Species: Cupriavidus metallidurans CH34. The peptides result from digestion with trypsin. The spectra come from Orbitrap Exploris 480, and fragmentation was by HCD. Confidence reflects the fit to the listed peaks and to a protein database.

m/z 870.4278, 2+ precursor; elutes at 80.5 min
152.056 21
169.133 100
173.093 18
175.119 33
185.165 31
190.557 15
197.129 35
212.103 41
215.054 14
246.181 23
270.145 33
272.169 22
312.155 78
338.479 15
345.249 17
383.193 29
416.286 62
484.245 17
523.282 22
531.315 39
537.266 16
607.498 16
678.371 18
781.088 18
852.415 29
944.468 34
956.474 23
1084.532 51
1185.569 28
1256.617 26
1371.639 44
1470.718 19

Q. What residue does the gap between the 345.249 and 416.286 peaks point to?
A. gap=71.037; residue=alanine (A); residue mass=71.037

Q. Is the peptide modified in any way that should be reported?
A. Yes, as follows: deamidation on N13.

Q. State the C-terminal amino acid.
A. The residue is lysine (K).

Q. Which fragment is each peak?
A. {"y2+ +VK": 246.181, "y3+ +V": 345.249, "y4+ +A": 416.286, "y5+ +N(deam)": 531.315, "y8+ +DYF": 956.474, "y10+ +GA": 1084.532, "y11+ +T": 1185.569, "y12+ +A": 1256.617, "y13+ +D": 1371.639, "y14+ +V": 1470.718, "b2+ +TA": 173.093, "b3+ +P": 270.145, "b5+ +VD": 484.245, "b6-H2O+": 537.266, "int(PV-CO)": 169.133, "int(PV)": 197.129, "int(PVD)": 312.155, "int(APVD)": 383.193}

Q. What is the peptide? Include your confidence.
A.
  TAPVDATGADYFN(deam)AVVK (almost certain)

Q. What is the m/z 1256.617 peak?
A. The ion at m/z 1256.617 is y12+, corresponding to the last 12 residues (ATGADYFNAVVK), charge 1+.

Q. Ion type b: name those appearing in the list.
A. b2, b3 and b5.

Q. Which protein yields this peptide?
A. 2-amino-4-hydroxy-6-hydroxymethyldihydropteridine pyrophosphokinase (folK, Q1LJ88), residues 43 to 59.

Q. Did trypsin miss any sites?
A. It has none.